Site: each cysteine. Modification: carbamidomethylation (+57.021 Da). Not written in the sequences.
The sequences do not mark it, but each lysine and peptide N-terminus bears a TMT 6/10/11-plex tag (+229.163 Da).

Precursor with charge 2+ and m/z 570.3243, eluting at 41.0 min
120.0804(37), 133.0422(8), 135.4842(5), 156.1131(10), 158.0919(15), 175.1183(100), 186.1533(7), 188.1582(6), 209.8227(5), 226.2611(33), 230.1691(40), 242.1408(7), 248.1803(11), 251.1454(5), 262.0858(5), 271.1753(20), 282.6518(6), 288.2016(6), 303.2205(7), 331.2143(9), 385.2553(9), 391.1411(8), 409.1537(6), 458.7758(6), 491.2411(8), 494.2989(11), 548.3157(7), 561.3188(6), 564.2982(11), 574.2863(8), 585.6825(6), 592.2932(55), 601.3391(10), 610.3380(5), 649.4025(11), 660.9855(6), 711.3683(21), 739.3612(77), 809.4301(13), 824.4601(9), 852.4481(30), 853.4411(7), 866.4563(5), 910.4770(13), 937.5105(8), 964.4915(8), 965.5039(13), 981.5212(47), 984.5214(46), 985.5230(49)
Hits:
- TCTFILR: very high
Mods: only the fixed ones | Formula: C48[13C]4H87N12[15N]O13S | Calculated mass: 1138.6372 Da | Precursor error: -2.7 ppm | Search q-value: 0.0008 | From protein: T-complex protein 1 subunit eta (CCT7, Q99832) | Location: 369-375 | Neutral mass: 1138.634 Da
Fragment matches: immonium F (120.08); immonium C(cam) (133.04); y1-17 (158.09); y1 (175.12); whole tag (230.17); int. CT (262.09); y2-17 (271.18); y2 (288.20); a1 (303.22); b1 (331.21); int. CTF-18 (391.14); int. CTF (409.15); b2 (491.24); prec-18^2+ (561.32); a3 (564.30); b3-18 (574.29); b3 (592.29); y5 (649.40); a4 (711.37); b4 (739.36); y6 (809.43); b5 (852.45)

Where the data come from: Taxon: Homo sapiens. Conditions of this sample: strain: SaOS-2; material: osteosarcoma cells; tmt mix: MST4 overexpression and empty vector control, three replicates each. Proteins were cut into peptides with trypsin. Fragment spectra were generated by HCD and measured on Orbitrap Fusion.